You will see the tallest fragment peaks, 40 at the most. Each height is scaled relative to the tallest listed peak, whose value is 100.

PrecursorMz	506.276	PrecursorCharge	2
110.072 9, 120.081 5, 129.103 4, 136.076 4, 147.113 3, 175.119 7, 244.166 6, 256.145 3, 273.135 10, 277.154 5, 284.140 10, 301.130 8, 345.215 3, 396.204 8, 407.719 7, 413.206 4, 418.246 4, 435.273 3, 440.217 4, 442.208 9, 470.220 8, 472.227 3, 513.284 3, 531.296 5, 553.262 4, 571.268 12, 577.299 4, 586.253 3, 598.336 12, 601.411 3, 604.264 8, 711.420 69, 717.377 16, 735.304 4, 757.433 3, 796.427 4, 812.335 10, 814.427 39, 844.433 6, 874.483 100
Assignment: HYLYFIR - 99%
Modified residues: none; Chemical formula: C51H70N12O10; Theoretical neutral mass: 1010.5338 Da; Matched intensity: 57%; Bond coverage: 5 of 6; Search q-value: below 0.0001; Protein match: 26S proteasome non-ATPase regulatory subunit,putative (BN1205_036040, A0A125YZK1); Residues: 319-325; Species: Toxoplasma gondii
Fragment assignments: [(175.119, "y1"), (435.273, "y3"), (598.336, "y4"), (711.420, "y5"), (874.483, "y6"), (301.130, "b2"), (418.246, "y3-NH3"), (396.204, "b3-H2O"), (273.135, "a2"), (277.154, "internal YL"), (440.217, "internal YLY"), (110.072, "H immonium"), (120.081, "F immonium"), (136.076, "Y immonium")]
Probable second peptide in the scan: AQPWWTPK (2+), giving y1 147.113, y2 244.166, y3 345.215, y4 531.296, y5 717.377, y6 814.427

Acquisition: The study's record names Homo sapiens and Toxoplasma gondii RH. Sample details: strain: RH AP2XII-1 mAID / AP2XI-2 mAID; material: infected human foreskin fibroblast cells; genotype: AP2XII-1 and AP2XI-2 conditional double knockdown (auxin-inducible degron); treatment: indole-3-acetic acid (AP2 depletion); time: 48 h; medium: DMEM with 10% fetal bovine serum. Proteolysis was carried out with trypsin. Acquisition was done on Q Exactive HF.